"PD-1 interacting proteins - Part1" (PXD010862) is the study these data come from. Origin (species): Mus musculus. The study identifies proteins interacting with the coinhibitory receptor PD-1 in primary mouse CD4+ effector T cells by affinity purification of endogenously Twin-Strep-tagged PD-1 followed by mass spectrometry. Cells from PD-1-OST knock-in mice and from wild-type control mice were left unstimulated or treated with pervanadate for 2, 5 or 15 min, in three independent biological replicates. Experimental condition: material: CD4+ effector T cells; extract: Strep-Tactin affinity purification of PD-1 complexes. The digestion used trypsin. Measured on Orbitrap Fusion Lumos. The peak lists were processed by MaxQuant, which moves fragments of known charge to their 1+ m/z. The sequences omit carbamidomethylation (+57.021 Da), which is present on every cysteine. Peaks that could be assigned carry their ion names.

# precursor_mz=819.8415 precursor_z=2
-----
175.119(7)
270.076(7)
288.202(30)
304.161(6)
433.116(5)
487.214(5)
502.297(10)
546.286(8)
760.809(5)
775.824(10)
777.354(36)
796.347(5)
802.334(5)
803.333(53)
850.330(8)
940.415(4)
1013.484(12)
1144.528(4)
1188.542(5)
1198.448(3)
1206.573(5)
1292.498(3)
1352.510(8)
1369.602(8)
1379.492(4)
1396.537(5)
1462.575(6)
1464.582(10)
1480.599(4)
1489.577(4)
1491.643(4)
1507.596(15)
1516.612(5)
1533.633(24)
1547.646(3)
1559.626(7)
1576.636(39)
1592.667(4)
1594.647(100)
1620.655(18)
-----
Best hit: unassigned